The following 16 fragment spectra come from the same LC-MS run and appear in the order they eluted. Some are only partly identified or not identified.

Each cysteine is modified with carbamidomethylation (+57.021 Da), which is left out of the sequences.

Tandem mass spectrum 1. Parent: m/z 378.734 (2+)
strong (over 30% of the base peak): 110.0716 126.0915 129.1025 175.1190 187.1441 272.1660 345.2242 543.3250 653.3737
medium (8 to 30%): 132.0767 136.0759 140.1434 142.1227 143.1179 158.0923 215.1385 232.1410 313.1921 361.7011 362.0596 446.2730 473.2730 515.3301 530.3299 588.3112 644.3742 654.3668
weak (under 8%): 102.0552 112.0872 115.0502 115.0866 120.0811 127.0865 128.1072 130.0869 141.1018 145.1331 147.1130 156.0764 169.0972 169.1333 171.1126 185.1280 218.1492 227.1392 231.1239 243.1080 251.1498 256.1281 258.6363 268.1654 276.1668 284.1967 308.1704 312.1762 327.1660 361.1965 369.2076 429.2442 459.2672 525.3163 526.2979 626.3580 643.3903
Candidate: LK[+42.0106]PSAAK
Confidence in the match: doubtful
Assignments:
- y1, 147.1130
- y2, 218.1492
- y5, 473.2730
- b2, 284.1967
- y1-H2O, 129.1025
- y1-NH3, 130.0869
- y6-NH3, 626.3580
- y6-H2O 2+, 313.1921
- immonium K(ac)-NH3, 126.0915
- immonium K(ac), 143.1179

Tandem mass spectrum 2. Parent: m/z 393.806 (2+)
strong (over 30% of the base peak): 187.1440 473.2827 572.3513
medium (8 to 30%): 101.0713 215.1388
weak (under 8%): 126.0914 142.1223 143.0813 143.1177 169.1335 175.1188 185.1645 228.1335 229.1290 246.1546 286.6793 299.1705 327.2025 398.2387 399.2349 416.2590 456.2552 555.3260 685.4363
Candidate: not identified

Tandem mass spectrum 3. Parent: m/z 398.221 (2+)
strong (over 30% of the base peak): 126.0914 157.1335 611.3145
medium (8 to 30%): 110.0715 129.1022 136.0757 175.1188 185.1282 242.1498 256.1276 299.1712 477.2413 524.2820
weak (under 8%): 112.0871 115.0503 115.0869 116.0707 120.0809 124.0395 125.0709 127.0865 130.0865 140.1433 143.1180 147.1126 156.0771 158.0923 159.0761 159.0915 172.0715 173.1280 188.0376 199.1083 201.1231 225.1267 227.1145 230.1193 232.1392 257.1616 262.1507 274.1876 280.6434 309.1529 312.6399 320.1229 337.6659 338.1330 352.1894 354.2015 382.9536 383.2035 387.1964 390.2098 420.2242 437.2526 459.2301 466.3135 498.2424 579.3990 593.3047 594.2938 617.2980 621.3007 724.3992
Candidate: ALSSYVR
Confidence in the match: confident
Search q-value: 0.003
Assignments:
- y1, 175.1188
- y2, 274.1876
- y3, 437.2526
- y4, 524.2820
- y5, 611.3145
- y6, 724.3992
- b2, 185.1282
- y1-NH3, 158.0923
- y2-NH3, 257.1616
- y3-NH3, 420.2242
- y5-H2O, 593.3047
- y5-NH3, 594.2938
- a2, 157.1335
- int LS-CO, 173.1280
- int LS, 201.1231
- int SSY-H2O, 320.1229
- int SSY, 338.1330
- immonium R-NH3, 112.0871
- immonium Y, 136.0757

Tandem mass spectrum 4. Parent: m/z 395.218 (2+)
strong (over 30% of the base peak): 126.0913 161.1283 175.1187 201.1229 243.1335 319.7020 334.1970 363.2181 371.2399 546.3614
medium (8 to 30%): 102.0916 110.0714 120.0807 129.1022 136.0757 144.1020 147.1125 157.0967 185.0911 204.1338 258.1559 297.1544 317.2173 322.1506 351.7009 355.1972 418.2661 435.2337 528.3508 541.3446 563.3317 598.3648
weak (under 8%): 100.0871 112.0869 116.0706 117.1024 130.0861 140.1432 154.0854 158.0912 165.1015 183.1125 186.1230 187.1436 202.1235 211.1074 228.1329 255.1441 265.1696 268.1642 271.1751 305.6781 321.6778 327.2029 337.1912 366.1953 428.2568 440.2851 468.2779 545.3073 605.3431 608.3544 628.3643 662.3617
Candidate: ISGPLM[+15.9949]R
Confidence in the match: doubtful
Assignments:
- y1, 175.1187
- y2, 322.1506
- y3, 435.2337
- b2, 201.1229
- b4, 355.1972
- b5, 468.2779
- y1-NH3, 158.0912
- y2-CH4SO, 258.1559
- y3-CH4SO, 371.2399
- b2-H2O, 183.1125
- b4-H2O, 337.1912
- a4, 327.2029
- a5, 440.2851
- prec-CH4SO 2+, 363.2181
- immonium R-NH3, 112.0869

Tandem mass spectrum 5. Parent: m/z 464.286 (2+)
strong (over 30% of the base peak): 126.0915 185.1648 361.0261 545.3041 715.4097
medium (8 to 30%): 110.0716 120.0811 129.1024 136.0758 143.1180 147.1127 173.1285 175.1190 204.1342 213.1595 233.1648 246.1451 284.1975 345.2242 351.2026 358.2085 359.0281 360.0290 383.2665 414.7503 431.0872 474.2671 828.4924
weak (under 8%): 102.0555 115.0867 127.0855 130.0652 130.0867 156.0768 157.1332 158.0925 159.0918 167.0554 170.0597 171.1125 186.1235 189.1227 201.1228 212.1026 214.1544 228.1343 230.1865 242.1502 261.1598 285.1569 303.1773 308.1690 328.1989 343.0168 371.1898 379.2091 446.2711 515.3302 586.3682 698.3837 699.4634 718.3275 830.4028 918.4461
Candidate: VLK[+42.0106]AEGLR
Confidence in the match: fairly confident
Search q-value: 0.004
Assignments:
- y1, 175.1190
- y3, 345.2242
- y4, 474.2671
- y5, 545.3041
- y6, 715.4097
- y6 2+, 358.2085
- y7, 828.4924
- y7 2+, 414.7503
- b2, 213.1595
- b3, 383.2665
- y1-NH3, 158.0925
- y3-NH3, 328.1989
- y6-NH3, 698.3837
- a2, 185.1648
- int GL, 171.1125
- int K[+42.0106]A-CO, 214.1544
- int K[+42.0106]A, 242.1502
- int LK[+42.0106], 284.1975
- int K[+42.0106]AE, 371.1898
- immonium E, 102.0555
- immonium K(ac)-NH3, 126.0915
- immonium K(ac), 143.1180

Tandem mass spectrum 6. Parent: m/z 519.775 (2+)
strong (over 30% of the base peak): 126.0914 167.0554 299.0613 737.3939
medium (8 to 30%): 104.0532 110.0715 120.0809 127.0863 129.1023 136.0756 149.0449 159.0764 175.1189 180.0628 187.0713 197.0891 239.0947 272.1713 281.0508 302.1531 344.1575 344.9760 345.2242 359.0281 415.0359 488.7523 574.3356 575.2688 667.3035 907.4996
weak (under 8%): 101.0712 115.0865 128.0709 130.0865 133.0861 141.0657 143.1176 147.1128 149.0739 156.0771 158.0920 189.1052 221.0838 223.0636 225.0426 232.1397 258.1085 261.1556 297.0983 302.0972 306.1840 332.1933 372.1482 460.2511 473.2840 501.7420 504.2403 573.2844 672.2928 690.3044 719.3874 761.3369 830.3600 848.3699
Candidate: MK[+42.0106]YTQLGR
Confidence in the match: confident
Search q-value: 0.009
Assignments:
- y1, 175.1189
- y2, 232.1397
- y3, 345.2242
- y4, 473.2840
- y5, 574.3356
- y6, 737.3939
- y7, 907.4996
- b2, 302.1531
- y1-NH3, 158.0920
- y6-H2O, 719.3874
- immonium Q, 101.0712
- immonium M, 104.0532
- immonium K(ac)-NH3, 126.0914
- immonium Y, 136.0756
- immonium K(ac), 143.1176

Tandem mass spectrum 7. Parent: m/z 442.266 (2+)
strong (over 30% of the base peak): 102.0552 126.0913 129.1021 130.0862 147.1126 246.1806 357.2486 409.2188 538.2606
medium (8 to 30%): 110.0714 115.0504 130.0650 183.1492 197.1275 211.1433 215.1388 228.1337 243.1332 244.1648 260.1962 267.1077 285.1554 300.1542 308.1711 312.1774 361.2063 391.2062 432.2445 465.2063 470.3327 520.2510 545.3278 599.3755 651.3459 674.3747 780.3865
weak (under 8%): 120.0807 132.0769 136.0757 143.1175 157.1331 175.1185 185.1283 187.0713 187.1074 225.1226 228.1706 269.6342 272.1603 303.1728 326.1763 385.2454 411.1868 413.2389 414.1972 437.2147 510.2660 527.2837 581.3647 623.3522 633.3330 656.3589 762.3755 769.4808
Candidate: EGILPGGLK
Confidence in the match: tentative
Assignments:
- y1, 147.1126
- y2, 260.1962
- b2, 187.0713
- b3, 300.1542
- b4, 413.2389
- y1-H2O, 129.1021
- y1-NH3, 130.0862
- a1, 102.0552
- a3, 272.1603
- a4, 385.2454
- int GGL, 228.1337

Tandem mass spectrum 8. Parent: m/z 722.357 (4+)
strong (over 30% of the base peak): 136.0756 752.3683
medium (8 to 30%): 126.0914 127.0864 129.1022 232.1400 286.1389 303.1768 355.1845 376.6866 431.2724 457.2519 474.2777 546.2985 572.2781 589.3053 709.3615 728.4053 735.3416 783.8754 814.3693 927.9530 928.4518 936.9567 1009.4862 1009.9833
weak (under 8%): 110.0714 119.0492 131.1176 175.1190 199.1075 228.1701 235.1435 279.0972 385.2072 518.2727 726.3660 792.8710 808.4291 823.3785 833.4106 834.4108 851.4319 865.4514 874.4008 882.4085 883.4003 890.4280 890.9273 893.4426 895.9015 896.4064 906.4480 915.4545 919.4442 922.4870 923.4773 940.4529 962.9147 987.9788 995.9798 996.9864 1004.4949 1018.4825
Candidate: unidentified

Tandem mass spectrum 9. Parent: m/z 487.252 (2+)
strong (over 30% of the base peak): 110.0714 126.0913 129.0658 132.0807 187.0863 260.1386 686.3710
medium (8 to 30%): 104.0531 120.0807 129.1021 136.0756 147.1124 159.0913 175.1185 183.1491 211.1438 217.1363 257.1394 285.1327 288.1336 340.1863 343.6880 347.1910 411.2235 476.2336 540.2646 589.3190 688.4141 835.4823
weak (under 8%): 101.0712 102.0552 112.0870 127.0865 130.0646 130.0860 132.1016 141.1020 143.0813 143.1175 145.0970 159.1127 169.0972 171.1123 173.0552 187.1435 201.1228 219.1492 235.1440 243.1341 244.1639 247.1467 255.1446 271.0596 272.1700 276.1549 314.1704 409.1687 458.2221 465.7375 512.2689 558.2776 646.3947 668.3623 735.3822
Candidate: TWPLEAEK
Confidence in the match: confident
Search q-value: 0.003
Assignments:
- y1, 147.1124
- y2, 276.1549
- y3, 347.1910
- y4, 476.2336
- y5, 589.3190
- y6, 686.3710
- y6 2+, 343.6880
- b2, 288.1336
- y1-H2O, 129.1021
- y1-NH3, 130.0860
- y4-H2O, 458.2221
- y6-H2O, 668.3623
- a2, 260.1386
- int LEA, 314.1704
- int PLE, 340.1863
- int PLEA, 411.2235
- int PLEAE, 540.2646
- immonium E, 102.0552
- immonium W, 159.0913

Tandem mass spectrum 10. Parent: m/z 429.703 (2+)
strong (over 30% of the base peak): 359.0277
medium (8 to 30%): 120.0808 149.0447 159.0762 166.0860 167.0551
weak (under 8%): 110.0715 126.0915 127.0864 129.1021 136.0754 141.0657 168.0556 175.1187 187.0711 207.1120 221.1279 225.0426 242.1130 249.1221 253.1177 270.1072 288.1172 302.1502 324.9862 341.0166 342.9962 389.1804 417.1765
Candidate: none found

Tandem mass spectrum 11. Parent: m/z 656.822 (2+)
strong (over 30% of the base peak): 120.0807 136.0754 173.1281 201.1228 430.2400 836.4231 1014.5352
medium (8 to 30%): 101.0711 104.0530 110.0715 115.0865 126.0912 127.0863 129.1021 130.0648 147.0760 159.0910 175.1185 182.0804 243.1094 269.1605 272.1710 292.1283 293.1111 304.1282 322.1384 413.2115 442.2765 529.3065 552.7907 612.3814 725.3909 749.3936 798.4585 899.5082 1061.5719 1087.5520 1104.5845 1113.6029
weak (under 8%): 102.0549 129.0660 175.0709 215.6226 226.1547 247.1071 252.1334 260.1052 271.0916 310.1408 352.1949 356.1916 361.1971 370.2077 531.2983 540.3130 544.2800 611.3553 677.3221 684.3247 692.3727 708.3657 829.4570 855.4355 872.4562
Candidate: not identified

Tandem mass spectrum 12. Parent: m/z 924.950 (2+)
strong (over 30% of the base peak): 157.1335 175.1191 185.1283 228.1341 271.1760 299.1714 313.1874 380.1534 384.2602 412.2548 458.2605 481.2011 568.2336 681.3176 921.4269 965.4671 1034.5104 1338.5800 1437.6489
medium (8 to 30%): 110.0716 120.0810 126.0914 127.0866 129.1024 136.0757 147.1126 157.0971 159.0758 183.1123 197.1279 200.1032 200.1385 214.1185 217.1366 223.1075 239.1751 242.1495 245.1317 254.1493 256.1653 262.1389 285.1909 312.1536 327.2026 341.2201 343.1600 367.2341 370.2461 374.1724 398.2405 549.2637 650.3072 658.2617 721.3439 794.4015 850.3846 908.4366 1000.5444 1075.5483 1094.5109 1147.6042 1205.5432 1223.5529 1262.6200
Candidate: MLENVDLIAEATGTTDR
Confidence in the match: confident
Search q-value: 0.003
Assignments:
- y1, 175.1191
- y5, 549.2637
- y6, 650.3072
- y7, 721.3439
- y8, 850.3846
- y9, 921.4269
- y10, 1034.5104
- y11, 1147.6042
- y12, 1262.6200
- b2, 245.1317
- b3, 374.1724
- a2, 217.1366

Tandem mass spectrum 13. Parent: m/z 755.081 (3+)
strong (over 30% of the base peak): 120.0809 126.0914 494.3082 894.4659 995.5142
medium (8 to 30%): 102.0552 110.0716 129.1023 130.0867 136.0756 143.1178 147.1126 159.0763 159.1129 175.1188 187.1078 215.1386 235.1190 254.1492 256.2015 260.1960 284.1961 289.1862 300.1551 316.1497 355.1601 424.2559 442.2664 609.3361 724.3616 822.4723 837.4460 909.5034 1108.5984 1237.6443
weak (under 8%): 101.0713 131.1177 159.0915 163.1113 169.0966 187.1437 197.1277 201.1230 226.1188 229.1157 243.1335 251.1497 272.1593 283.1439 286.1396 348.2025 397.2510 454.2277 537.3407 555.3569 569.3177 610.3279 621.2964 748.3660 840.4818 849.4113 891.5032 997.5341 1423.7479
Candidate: GTLK[+42.0106]IEGVSVELTGLDDPHIK
Confidence in the match: confident
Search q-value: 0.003
Assignments:
- y1, 147.1126
- y2, 260.1960
- y3, 397.2510
- y4, 494.3082
- y5, 609.3361
- y6, 724.3616
- y7, 837.4460
- y8, 894.4659
- y9, 995.5142
- y10, 1108.5984
- y11, 1237.6443
- y13, 1423.7479
- b2, 159.0763
- b3, 272.1593
- b4, 442.2664
- b8, 840.4818
- y1-H2O, 129.1023
- y1-NH3, 130.0867
- b3-H2O, 254.1492
- b4-H2O, 424.2559
- b5-H2O, 537.3407
- b8-H2O, 822.4723
- b9-H2O, 909.5034
- int VS-CO, 159.1129
- int VS-H2O, 169.0966
- int VS, 187.1078
- int TL-CO, 187.1437
- int TL-H2O, 197.1277
- int VE-CO, 201.1230
- int TL, 215.1386
- int VE, 229.1157
- int PH, 235.1190
- int IE, 243.1335
- int HI, 251.1497
- int LK[+42.0106]-CO, 256.2015
- int LK[+42.0106], 284.1961
- int EGV, 286.1396
- int IEG, 300.1551
- int SVE, 316.1497
- int PHI, 348.2025
- immonium E, 102.0552
- immonium H, 110.0716
- immonium K(ac)-NH3, 126.0914
- immonium K(ac), 143.1178

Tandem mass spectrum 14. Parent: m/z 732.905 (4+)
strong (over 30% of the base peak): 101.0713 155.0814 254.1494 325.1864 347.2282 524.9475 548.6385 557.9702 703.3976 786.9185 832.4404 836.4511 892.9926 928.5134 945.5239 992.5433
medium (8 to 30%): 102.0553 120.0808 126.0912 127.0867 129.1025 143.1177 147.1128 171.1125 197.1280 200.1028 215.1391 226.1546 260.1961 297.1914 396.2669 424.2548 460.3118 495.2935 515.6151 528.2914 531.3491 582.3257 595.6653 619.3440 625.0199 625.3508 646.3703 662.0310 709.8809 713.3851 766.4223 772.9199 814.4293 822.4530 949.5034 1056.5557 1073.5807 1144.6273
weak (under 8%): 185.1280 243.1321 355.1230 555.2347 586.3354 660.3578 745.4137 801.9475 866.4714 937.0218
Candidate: none found

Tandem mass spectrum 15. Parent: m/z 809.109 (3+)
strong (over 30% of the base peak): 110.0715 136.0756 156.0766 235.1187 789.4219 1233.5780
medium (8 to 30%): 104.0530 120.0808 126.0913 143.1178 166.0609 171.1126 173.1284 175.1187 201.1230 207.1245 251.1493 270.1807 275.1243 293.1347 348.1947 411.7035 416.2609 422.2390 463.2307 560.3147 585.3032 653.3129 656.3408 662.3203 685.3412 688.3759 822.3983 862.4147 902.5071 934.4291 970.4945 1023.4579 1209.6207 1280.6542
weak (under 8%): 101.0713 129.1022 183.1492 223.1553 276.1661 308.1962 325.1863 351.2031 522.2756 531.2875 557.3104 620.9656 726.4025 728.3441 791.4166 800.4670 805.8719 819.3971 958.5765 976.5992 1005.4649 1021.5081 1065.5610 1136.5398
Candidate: unidentified

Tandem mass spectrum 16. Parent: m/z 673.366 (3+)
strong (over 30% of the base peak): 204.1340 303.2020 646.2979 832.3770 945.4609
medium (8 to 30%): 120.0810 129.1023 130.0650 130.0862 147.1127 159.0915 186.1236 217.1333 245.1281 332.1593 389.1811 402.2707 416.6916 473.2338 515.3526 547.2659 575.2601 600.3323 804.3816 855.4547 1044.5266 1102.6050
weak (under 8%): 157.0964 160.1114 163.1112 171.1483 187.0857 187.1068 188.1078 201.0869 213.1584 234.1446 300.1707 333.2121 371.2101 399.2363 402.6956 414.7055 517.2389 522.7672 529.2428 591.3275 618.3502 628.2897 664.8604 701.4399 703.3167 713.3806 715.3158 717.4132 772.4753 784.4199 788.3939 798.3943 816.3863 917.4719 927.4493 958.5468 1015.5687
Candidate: no confident match

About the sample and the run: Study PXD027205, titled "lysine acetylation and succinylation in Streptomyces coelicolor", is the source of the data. The material is from Streptomyces coelicolor. Conditions of this sample: strain: M145; material: mycelium cells; medium: TSB with 50 mM glucose; time: log phase, 2 days. For digestion, trypsin was used. Acquired on Q Exactive HF-X with HCD.